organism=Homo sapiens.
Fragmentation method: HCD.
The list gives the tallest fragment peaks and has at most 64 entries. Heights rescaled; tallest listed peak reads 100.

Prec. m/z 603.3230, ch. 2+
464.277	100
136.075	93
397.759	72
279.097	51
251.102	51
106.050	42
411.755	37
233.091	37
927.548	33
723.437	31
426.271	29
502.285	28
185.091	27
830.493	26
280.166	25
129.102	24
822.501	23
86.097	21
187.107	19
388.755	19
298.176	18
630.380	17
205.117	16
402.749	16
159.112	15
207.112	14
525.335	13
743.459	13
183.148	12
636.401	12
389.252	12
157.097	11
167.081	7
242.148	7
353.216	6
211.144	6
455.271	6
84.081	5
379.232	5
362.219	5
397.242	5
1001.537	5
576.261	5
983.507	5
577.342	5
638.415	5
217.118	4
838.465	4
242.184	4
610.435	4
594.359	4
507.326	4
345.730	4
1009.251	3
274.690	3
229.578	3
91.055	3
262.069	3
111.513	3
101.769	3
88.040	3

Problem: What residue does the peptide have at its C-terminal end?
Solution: Residue: serine (S).

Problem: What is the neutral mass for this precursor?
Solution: The value is 1204.631 Da, the product of (m/z − 1.00728) and 2.

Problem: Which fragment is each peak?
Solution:
  84.08 immonium K-NH3
  86.10 immonium L/I
  88.04 y(1)-H2O
  106.05 y(1)
  136.08 immonium Y
  157.10 internal-PS-CO
  167.08 internal-PS-H2O
  183.15 internal-PL-CO
  185.09 internal-PS
  187.11 y(2)-H2O
  205.12 y(2)
  211.14 internal-PL
  242.18 internal-LK
  251.10 a(2)
  279.10 b(2)
  280.17 internal-PSL-H2O
  298.18 internal-PSL
  397.24 internal-PLSV
  426.27 internal-PSLK
  455.27 y(9)-H2O 2+
  464.28 y(9) 2+
  502.29 y(5)
  576.26 b(5)
  630.38 y(6)
  636.40 internal-PSLKPL
  743.46 y(7)
  830.49 y(8)
  927.55 y(9)
  983.51 b(9)-H2O

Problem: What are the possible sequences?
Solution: YDPSLKPLSVS
P(correct): 99%

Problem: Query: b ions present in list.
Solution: b2 and b5.

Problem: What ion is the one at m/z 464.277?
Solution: The signal at m/z 464.277 corresponds to y(9) 2+, namely the last 9 residues (PSLKPLSVS), charge 2+.